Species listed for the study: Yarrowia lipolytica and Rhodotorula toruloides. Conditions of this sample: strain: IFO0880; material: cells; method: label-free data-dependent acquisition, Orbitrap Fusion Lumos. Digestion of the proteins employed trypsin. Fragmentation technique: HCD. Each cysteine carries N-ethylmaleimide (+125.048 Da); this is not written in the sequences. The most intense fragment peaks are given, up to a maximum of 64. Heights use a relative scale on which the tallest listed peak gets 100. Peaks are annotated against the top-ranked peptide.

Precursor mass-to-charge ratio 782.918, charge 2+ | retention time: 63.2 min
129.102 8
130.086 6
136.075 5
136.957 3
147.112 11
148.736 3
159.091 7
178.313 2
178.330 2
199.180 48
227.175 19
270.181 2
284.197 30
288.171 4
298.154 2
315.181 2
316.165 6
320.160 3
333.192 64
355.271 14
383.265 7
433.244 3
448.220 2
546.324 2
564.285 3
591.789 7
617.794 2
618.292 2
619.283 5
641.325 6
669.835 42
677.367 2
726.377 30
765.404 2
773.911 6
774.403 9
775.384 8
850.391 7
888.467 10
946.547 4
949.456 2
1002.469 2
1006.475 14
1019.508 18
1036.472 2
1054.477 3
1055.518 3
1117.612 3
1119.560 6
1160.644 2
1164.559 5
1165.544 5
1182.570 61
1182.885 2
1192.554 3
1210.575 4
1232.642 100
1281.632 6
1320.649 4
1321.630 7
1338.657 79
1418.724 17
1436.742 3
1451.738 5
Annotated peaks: 147.112 -> y1, 333.192 -> y2, 448.220 -> y3, 619.283 -> y5, 775.384 -> y6, 888.467 -> y7, 1019.508 -> y8, 1182.570 -> y9, 591.789 -> y9^2, 1281.632 -> y10, 641.325 -> y10^2, 1338.657 -> y11, 669.835 -> y11^2, 1451.738 -> y12, 726.377 -> y12^2, 227.175 -> b2, 284.197 -> b3, 383.265 -> b4, 546.324 -> b5, 677.367 -> b6, 946.547 -> b8, 1117.612 -> b10, 1232.642 -> b11, 1418.724 -> b12, 129.102 -> y1-H2O, 130.086 -> y1-NH3, 315.181 -> y2-H2O, 316.165 -> y2-NH3, 1164.559 -> y9-H2O, 1165.544 -> y9-NH3, 1320.649 -> y11-H2O, 1321.630 -> y11-NH3, 199.180 -> a2, 355.271 -> a4, 773.911 -> precursor-H2O^2, 774.403 -> precursor-NH3^2, 270.181 -> internal IGV, 320.160 -> internal GVY, 433.244 -> internal IGVY, 136.075 -> Imm-Y, 159.091 -> Imm-W
Rank 1: IIGVYMIRGNDWK
How sure: 0.99
Modifications: none
Formula: C72H113N19O18S
Theoretical neutral mass: 1563.8232 Da
Share of listed intensity explained: 90%
Bonds covered: 11 of 12
Measured neutral mass: 1563.821 Da